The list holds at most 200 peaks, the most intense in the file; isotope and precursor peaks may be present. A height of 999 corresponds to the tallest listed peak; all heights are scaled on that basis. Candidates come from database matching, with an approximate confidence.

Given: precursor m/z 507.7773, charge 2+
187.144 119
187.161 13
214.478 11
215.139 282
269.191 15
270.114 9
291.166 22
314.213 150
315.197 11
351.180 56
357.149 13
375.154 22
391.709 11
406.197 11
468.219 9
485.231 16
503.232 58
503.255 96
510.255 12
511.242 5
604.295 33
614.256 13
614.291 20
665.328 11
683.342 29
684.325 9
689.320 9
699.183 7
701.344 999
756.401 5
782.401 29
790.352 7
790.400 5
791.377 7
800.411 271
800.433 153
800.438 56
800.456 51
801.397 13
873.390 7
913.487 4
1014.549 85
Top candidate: TIVPTPDGSK
Reliability: 99%
Formula: C44H75N11O16 | Calculated mass: 1013.5393 Da | Error: +0.7 ppm | Matched intensity: 80% | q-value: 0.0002
Marked peaks:
y3 291.166
y4 406.197
y5 503.255
y6 604.295
y7 701.344
y7^2+ 351.180
y8 800.411
y9 913.487
b2 215.139
b3 314.213
y5-H2O 485.231
y7-H2O 683.342
y7-NH3 684.325
y8-H2O 782.401
y8-H2O^2+ 391.709
a2 187.144
parent 1014.549

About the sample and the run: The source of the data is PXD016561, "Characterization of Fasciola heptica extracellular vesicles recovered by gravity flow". Taxon: Fasciola hepatica. The protein sample was treated with trypsin for digestion.